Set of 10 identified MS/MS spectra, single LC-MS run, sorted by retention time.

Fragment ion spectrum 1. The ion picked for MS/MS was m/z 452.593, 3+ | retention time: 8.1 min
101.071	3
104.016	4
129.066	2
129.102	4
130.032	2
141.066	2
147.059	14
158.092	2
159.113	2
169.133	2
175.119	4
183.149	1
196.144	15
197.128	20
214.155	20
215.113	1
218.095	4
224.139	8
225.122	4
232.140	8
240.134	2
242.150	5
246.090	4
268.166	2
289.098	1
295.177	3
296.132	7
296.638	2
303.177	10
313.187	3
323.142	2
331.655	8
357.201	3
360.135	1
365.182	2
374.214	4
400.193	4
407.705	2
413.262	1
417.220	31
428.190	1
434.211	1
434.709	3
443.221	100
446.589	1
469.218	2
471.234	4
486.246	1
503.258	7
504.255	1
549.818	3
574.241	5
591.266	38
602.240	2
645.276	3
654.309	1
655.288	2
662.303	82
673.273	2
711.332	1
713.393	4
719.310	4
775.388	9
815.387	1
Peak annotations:
* 175.119 = y1 +R
* 374.214 = y4 +GAA
* 503.258 = y5 +E
* 713.393 = y7 +PI
* 357.201 = y7²⁺
* 549.818 = y10²⁺ +KEK
* 158.092 = y1-NH3
* 240.134 = b3-H2O
* 313.187 = b6-H2O²⁺
* 446.589 = prec-H2O³⁺
Candidate: GSIKEKPIEGAAR
ID confidence: 0.90
Lower-ranked matches: nothing close

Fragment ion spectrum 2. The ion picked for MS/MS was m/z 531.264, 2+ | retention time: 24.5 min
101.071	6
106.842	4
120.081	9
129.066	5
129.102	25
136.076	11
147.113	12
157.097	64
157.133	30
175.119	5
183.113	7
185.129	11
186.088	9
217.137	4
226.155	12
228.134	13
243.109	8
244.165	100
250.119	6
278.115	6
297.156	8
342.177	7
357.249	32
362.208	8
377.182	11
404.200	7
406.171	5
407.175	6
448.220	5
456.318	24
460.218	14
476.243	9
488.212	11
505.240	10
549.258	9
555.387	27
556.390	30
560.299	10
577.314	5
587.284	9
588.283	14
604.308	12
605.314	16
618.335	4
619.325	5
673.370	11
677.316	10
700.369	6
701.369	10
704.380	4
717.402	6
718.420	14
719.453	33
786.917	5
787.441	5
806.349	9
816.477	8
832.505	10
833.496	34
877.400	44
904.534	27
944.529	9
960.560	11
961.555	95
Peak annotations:
* 175.119 = y1 +R
* 549.258 = y4 +WGM
* 677.316 = y5 +Q
* 806.349 = y6 +E
* 877.400 = y7 +A
* 185.129 = b2 +AI
* 157.133 = a2
* 101.071 = imm(Q)
Candidate: AIAEQWGMR
ID confidence: 0.90
Lower-ranked matches: nothing close
Further peaks fit a co-eluting peptide: VGANYVVLPK (2+, m/z 530.32): y1 147.113, b2 157.097, b3 228.134, y2 244.165, b4 342.177, y3 357.249, y4 456.318, b5 505.240, y5 555.387, b6 604.308

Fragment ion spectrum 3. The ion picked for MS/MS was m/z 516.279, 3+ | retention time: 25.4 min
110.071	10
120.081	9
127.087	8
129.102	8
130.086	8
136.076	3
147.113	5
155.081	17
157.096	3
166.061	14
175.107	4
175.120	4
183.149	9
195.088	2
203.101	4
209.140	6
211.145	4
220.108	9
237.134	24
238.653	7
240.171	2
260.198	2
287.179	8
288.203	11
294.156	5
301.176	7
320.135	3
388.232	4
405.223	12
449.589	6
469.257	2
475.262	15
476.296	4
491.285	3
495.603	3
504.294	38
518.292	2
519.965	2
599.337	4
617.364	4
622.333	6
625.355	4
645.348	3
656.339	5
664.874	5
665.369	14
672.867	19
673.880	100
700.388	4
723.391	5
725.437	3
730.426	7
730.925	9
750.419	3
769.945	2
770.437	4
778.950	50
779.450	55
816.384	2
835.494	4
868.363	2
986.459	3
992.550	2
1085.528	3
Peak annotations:
* 147.113 = y1 +K
* 260.198 = y2 +L
* 700.388 = y6
* 599.337 = y10²⁺
* 672.867 = y11²⁺ +F
* 723.391 = y12²⁺ +T
* 203.101 = b2 +TT
* 129.102 = y1-H2O
* 130.086 = y1-NH3
* 175.107 = a2
* 120.081 = imm(F)
Candidate: TTFNRINPDEVLK
ID confidence: 0.90
Lower-ranked matches: nothing close
Further peaks fit a co-eluting peptide: VHGPIPLPTRIEKFSVNR (4+, m/z 515.80): y1 175.120, b2 237.134, b3 294.156, y3 388.232, y4 475.262, b5 504.294, y5 622.333, y8 992.550

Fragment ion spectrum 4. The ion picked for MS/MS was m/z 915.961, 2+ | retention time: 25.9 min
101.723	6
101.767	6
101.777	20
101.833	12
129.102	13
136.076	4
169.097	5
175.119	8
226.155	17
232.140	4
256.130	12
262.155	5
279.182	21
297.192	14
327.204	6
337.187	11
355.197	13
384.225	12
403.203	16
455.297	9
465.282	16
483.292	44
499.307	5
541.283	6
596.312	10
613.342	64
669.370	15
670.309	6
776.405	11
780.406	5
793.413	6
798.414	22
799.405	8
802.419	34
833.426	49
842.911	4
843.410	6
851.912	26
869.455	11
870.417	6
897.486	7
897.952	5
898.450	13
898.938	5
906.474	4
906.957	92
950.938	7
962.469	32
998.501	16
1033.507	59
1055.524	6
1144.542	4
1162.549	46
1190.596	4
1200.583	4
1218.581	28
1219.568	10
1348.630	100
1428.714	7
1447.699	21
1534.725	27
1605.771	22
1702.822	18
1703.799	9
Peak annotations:
* 175.119 = y1 +R
* 232.140 = y2 +G
* 403.203 = y4 +GN
* 613.342 = y6 +PI
* 776.405 = y7 +Y
* 833.426 = y8 +G
* 962.469 = y9 +E
* 1033.507 = y10 +A
* 1162.549 = y11 +E
* 1348.630 = y12 +W
* 1447.699 = y13 +V
* 1534.725 = y14 +S
* 1605.771 = y15 +A
* 1702.822 = y16 +P
* 851.912 = y16²⁺
* 226.155 = b2 +KP
* 297.192 = b3 +A
* 384.225 = b4 +S
* 483.292 = b5 +V
* 669.370 = b6 +W
* 798.414 = b7 +E
* 869.455 = b8 +A
* 998.501 = b9 +E
* 1055.524 = b10 +G
* 1218.581 = b11 +Y
* 1428.714 = b13 +PI
* 596.312 = y6-NH3
* 1144.542 = y11-H2O
* 842.911 = y16-H2O²⁺
* 279.182 = b3-H2O
* 465.282 = b5-H2O
* 780.406 = b7-H2O
* 455.297 = a5
* 906.957 = prec-H2O²⁺
* 169.097 = internal-PA
* 256.130 = internal-PAS
* 355.197 = internal-PASV
* 136.076 = imm(Y)
* 843.410 = y16-H2O²⁺ 13C
Candidate: KPASVWEAEGYPIGNGR
ID confidence: 0.98
Lower-ranked matches: nothing close

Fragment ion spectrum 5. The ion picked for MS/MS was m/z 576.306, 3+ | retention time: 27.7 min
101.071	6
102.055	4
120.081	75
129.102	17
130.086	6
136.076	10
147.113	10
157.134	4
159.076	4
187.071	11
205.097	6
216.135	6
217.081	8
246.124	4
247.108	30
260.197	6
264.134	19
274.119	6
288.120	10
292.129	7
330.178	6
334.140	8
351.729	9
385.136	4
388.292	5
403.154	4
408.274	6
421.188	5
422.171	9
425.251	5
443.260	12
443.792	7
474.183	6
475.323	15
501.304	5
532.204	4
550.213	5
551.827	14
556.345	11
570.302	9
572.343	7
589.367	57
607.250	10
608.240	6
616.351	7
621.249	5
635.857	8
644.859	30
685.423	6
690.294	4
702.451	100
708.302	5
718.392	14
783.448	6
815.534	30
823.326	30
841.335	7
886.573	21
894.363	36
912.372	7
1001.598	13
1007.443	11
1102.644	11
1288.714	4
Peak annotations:
* 147.113 = y1 +K
* 260.197 = y2 +I
* 388.292 = y3 +K
* 475.323 = y4 +S
* 589.367 = y5 +N
* 702.451 = y6 +I
* 351.729 = y6²⁺
* 815.534 = y7 +I
* 408.274 = y7²⁺
* 886.573 = y8 +A
* 443.792 = y8²⁺
* 1001.598 = y9 +D
* 501.304 = y9²⁺
* 1102.644 = y10 +T
* 551.827 = y10²⁺
* 616.351 = y11²⁺ +E
* 1288.714 = y12 +G
* 644.859 = y12²⁺
* 718.392 = y13²⁺ +F
* 292.129 = b2 +QY
* 841.335 = b7
* 912.372 = b8 +A
* 129.102 = y1-H2O
* 130.086 = y1-NH3
* 572.343 = y5-NH3
* 685.423 = y6-NH3
* 635.857 = y12-H2O²⁺
* 274.119 = b2-H2O
* 421.188 = b3-H2O
* 422.171 = b3-NH3
* 607.250 = b5-H2O
* 608.240 = b5-NH3
* 708.302 = b6-H2O
* 823.326 = b7-H2O
* 894.363 = b8-H2O
* 1007.443 = b9-H2O
* 101.071 = a1
* 264.134 = a2
* 570.302 = prec-H2O³⁺
* 159.076 = internal-GE-CO
* 187.071 = internal-GE
* 205.097 = internal-FG
* 216.135 = internal-SK
* 217.081 = internal-TD
* 288.120 = internal-GET
* 330.178 = internal-NSK
* 334.140 = internal-FGE
* 443.260 = internal-INSK
* 102.055 = imm(E)
* 120.081 = imm(F)
* 136.076 = imm(Y)
Candidate: QYFGETDAIINSKIK
ID confidence: 0.99
Lower-ranked matches: nothing close

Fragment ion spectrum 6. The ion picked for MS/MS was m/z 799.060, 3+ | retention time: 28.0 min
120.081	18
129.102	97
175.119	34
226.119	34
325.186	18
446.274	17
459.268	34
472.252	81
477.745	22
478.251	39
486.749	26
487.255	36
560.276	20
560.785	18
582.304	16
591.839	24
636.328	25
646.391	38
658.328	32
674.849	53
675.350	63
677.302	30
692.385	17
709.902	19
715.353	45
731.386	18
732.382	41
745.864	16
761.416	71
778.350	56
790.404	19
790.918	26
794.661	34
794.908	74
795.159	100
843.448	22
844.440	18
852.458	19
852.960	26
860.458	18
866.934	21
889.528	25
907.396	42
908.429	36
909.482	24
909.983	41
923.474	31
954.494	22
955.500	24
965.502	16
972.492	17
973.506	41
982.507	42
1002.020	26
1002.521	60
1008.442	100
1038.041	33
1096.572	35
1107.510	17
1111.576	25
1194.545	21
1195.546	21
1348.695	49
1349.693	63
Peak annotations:
* 175.119 = y1 +R
* 459.268 = y4 +GQV
* 677.302 = y6 +CD
* 778.350 = y7 +T
* 907.396 = y8 +E
* 1008.442 = y9 +T
* 1107.510 = y10 +V
* 1194.545 = y11 +S
* 973.506 = b10
* 487.255 = b10²⁺
* 955.500 = b10-H2O
* 478.251 = b10-H2O²⁺
* 636.328 = b13-NH3²⁺
* 1195.546 = y11 13C
Candidate: QGIKVMTGASVESVTETCDGQVR
ID confidence: 0.90
Lower-ranked matches: nothing close

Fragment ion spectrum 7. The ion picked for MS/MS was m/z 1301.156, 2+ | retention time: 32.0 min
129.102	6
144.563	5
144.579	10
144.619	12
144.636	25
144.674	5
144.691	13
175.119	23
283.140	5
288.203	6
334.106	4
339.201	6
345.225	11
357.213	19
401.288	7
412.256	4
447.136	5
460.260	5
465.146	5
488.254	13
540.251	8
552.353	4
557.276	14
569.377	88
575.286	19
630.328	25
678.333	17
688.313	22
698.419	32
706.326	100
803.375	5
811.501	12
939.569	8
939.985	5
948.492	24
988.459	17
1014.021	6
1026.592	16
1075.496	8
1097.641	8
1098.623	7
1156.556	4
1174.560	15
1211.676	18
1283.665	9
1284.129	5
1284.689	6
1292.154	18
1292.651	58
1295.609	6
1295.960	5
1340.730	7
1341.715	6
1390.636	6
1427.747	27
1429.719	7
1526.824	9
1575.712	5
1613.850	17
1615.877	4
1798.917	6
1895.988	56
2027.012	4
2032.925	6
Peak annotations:
* 175.119 = y1 +R
* 288.203 = y2 +I
* 401.288 = y3 +L
* 569.377 = y5 +PA
* 698.419 = y6 +E
* 811.501 = y7 +I
* 939.569 = y8 +Q
* 1026.592 = y9 +S
* 1097.641 = y10 +A
* 1211.676 = y11 +N
* 1340.730 = y12 +E
* 1427.747 = y13 +S
* 1526.824 = y14 +V
* 1613.850 = y15 +S
* 1798.917 = y17 +GQ
* 1895.988 = y18 +P
* 948.492 = y18²⁺
* 2027.012 = y19 +M
* 1014.021 = y19²⁺
* 357.213 = b3 +KLD
* 488.254 = b4 +M
* 575.286 = b5 +S
* 706.326 = b6 +M
* 803.375 = b7 +P
* 988.459 = b9 +GQ
* 1075.496 = b10 +S
* 1174.560 = b11 +V
* 1390.636 = b13 +SE
* 1575.712 = b15 +NA
* 2032.925 = b19
* 552.353 = y5-NH3
* 939.985 = y18-NH3²⁺
* 339.201 = b3-H2O
* 557.276 = b5-H2O
* 688.313 = b6-H2O
* 1156.556 = b11-H2O
* 460.260 = a4
* 678.333 = a6
* 1292.154 = prec-H2O²⁺
* 1292.651 = prec-NH3²⁺
* 283.140 = internal-PGQ
* 334.106 = internal-DMS
* 465.146 = internal-DMSM
Candidate: KLDMSMPGQSVSENASQIEPALIR
ID confidence: 0.99
Lower-ranked matches: nothing close

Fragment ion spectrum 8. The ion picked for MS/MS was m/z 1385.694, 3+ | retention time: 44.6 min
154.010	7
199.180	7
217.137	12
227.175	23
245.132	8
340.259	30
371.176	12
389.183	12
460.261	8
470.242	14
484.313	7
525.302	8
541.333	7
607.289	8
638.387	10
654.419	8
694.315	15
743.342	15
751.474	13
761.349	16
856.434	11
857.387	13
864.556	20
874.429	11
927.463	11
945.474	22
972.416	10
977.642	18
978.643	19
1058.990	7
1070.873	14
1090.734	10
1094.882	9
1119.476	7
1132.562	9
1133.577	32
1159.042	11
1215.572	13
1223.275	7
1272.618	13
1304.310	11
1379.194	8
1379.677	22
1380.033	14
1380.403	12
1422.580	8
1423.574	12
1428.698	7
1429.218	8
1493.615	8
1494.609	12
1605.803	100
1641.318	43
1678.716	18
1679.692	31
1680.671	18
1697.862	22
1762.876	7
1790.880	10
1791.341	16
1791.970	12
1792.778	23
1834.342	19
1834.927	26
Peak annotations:
* 1133.577 = y20²⁺
* 1272.618 = y22²⁺ +YD
* 1379.194 = y24²⁺ +NV
* 1428.698 = y25²⁺ +V
* 1641.318 = y30²⁺
* 1697.862 = y31²⁺ +I
* 1790.880 = y33²⁺ +GE
* 1304.310 = y37³⁺
* 245.132 = b2 +ML
* 389.183 = b4 +GS
* 761.349 = b8
* 874.429 = b9 +I
* 945.474 = b10 +A
* 1605.803 = b31²⁺
* 371.176 = b4-H2O
* 470.242 = b5-H2O
* 743.342 = b8-H2O
* 856.434 = b9-H2O
* 927.463 = b10-H2O
* 217.137 = a2
* 1379.677 = prec-H2O³⁺
* 1380.033 = prec-NH3³⁺
Candidate: MLGSVSGEIAPGSLVNVYDKNGELFGAGFWNESSRTPLR
ID confidence: 0.90
Lower-ranked matches: nothing close

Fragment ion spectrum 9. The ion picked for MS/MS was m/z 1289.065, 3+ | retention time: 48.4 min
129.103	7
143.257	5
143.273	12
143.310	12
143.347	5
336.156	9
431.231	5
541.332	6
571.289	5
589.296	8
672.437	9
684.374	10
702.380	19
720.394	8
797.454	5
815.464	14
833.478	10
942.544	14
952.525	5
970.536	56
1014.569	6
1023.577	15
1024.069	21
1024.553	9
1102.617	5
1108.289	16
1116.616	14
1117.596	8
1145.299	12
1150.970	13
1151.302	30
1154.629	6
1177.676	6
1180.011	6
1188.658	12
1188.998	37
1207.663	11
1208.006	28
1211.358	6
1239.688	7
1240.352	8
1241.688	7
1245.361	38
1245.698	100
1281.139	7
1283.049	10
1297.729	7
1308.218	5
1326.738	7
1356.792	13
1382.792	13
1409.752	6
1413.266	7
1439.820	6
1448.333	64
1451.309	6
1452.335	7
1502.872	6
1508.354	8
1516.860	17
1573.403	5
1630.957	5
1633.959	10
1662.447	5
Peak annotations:
* 672.437 = y6
* 1633.959 = y14
* 1448.333 = y26²⁺
* 1516.860 = y27²⁺ +H
* 1573.403 = y28²⁺ +L
* 336.156 = b3 +SFT
* 720.394 = b7
* 833.478 = b8 +L
* 970.536 = b9 +H
* 1154.629 = b11 +PS
* 1409.752 = b14 +PAS
* 1023.577 = b20²⁺
* 1116.616 = b21²⁺ +W
* 1439.820 = y26-NH3²⁺
* 1508.354 = y27-NH3²⁺
* 431.231 = b4-H2O
* 589.296 = b6-H2O
* 702.380 = b7-H2O
* 815.464 = b8-H2O
* 952.525 = b9-H2O
* 1014.569 = b20-H2O²⁺
* 942.544 = a9
Candidate: SFTIGTLLHPSPASPIANKLWPERPIQQLKELGIL
ID confidence: 0.90
Lower-ranked matches: nothing close

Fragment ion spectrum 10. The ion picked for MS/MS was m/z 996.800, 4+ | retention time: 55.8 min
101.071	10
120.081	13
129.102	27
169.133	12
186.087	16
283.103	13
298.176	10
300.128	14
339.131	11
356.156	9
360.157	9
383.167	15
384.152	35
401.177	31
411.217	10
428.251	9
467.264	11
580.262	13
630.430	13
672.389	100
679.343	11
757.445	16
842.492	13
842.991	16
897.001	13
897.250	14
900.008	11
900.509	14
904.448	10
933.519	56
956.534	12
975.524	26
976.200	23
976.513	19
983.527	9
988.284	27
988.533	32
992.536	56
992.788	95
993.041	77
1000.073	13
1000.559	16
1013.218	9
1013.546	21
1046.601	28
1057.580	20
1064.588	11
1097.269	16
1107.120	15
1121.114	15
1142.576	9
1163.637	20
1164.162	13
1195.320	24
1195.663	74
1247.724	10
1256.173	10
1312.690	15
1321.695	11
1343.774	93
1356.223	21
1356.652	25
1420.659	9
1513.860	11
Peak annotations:
* 630.430 = y5
* 933.519 = y8 +GMD
* 467.264 = y8²⁺
* 1046.601 = y9 +I
* 1343.774 = y12 +PSL
* 672.389 = y12²⁺
* 1513.860 = y14 +GL
* 757.445 = y14²⁺
* 842.492 = y16²⁺ +GL
* 900.008 = y17²⁺ +D
* 956.534 = y18²⁺ +L
* 1000.073 = y19²⁺ +S
* 1057.580 = y20²⁺ +D
* 1107.120 = y21²⁺ +V
* 1163.637 = y22²⁺ +L
* 1195.320 = y33³⁺
* 186.087 = b2 +QG
* 300.128 = b3 +N
* 401.177 = b4 +T
* 283.103 = b3-NH3
* 383.167 = b4-H2O
* 384.152 = b4-NH3
* 580.262 = b6-NH3
* 679.343 = b7-NH3
* 1142.576 = b21-NH3²⁺
* 1256.173 = b24-NH3²⁺
* 1312.690 = b25-NH3²⁺
* 101.071 = a1
* 992.536 = prec-NH3⁴⁺
* 298.176 = internal-TPV
* 842.991 = y16²⁺ 13C
* 900.509 = y17²⁺ 13C
* 992.788 = prec-NH3⁴⁺ 13C
* 993.041 = prec-NH3⁴⁺ 13C2
* 1195.663 = y33³⁺ 13C
Candidate: QGNTPVVDLDSKLYKLVDSLDGLGLPSLIGMDKLTLR
ID confidence: 0.90
Lower-ranked matches: nothing close

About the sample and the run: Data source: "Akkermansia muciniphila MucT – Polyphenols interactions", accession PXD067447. Sample source (organism): Akkermansia muciniphila ATCC BAA-835. Experimental condition: strain: MucT (ATCC BAA-835); material: cells; medium: basal medium; treatment: vehicle control; time: 12 h. The digestion used trypsin. Fragmentation: HCD; instrument: Orbitrap Exploris 480.